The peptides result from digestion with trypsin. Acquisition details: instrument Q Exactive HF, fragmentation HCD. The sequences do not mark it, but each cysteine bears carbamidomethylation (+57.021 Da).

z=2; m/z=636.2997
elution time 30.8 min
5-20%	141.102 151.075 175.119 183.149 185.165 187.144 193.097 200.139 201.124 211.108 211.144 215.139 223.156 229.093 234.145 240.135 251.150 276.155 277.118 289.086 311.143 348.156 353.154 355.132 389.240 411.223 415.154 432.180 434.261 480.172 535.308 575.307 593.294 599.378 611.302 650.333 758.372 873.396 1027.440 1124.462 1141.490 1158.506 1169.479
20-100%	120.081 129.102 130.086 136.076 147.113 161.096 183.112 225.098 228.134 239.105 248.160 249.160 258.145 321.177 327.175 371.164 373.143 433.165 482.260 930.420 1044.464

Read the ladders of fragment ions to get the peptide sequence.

Neutral mass 1270.585 Da (precursor m/z 636.2997, 2+).

Reading the y ions from the C-terminus, with water plus a proton (19.018) as the start:
y1 147.113: +128.095 = K
y2 248.160: +101.047 = T
y3 411.223: +163.063 = Y
y4 482.260: +71.037 = A
y5 611.302: +129.042 = E
y6 758.372: +147.070 = F
y7 873.396: +115.024 = D
y8 930.420: +57.024 = G
y9 1044.464: +114.044 = N
y10 1158.506: +114.042 = N
Mass difference, last y ion to MH+: 113.09 = L/I

The spectrum is assigned to INNGDFEAYTK, calculated mass 1270.583 Da. Caveat: nothing in these steps tells L from I.

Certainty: high
Labelled peaks:
y1-18: 129.102
Imm-Y: 136.076
y1: 147.113
y1-17: 130.086
b2: 228.134
Imm-F: 120.081
y8: 930.420
y9: 1044.464
y4: 482.260
y2: 248.160
y5: 611.302
y6: 758.372
y3: 411.223
y10: 1158.506
b2-17: 211.108
y9-17: 1027.440
y10-17: 1141.490
y7: 873.396
internal FEA: 348.156
internal NN: 229.093
a2: 200.139
y5-18: 593.294
internal FE: 277.118